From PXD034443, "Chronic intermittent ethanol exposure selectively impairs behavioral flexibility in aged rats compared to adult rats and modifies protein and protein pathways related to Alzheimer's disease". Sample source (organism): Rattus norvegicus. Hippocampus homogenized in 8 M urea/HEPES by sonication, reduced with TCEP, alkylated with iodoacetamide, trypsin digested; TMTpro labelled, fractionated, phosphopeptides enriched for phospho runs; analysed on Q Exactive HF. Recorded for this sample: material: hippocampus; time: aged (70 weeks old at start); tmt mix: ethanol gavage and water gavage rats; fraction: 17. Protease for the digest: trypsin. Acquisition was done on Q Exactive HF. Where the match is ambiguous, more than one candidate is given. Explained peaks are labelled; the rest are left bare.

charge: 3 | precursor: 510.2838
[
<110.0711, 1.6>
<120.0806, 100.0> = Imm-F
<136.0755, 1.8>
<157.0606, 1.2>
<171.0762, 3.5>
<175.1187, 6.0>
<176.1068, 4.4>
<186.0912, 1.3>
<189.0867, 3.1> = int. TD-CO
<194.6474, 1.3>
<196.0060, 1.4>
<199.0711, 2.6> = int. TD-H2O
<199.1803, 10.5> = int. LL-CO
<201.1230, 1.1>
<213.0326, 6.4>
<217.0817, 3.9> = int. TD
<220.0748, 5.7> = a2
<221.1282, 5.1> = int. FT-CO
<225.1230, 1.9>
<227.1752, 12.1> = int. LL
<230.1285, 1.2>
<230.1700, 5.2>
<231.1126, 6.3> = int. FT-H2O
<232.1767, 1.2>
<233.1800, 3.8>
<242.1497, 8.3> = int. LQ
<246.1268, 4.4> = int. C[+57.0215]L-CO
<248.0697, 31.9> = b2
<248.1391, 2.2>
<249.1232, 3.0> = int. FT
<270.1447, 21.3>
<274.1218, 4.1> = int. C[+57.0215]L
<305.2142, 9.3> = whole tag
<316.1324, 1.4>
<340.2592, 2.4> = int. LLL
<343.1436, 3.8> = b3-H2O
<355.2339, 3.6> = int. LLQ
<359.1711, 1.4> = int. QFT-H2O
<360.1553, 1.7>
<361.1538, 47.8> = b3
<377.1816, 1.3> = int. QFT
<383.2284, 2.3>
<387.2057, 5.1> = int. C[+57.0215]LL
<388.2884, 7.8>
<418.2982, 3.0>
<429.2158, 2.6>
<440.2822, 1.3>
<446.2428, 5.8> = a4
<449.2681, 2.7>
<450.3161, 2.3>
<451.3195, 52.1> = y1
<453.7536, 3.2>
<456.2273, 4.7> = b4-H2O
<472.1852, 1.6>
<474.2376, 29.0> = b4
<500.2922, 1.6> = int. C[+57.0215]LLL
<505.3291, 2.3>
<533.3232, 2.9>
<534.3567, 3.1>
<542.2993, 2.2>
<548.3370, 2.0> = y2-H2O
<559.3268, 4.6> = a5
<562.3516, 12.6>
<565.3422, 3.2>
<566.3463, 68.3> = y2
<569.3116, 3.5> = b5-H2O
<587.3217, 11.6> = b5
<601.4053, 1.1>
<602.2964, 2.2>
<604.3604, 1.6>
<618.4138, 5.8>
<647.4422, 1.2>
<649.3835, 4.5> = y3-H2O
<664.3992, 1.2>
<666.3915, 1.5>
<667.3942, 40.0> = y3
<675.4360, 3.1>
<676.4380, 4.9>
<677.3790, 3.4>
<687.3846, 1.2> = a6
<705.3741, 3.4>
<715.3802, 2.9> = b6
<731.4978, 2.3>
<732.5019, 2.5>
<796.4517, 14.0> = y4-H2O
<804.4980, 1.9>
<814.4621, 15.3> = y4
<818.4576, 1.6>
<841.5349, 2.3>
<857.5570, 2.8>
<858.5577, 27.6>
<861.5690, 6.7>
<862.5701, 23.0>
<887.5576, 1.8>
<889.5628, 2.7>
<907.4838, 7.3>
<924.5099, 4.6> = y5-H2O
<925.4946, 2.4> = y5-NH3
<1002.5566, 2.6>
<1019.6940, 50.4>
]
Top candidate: SC[+57.0215]LLLQFTDK[+304.2071]
How sure: confident
Modified residues: carbamidomethylation on C2 and a TMTpro tag on K10 | Chemical formula: C62[13C]7H114N14[15N]2O20S | Calculated mass: 1527.8292 Da | Precursor mass error: +0.3 ppm | Explained intensity: 65%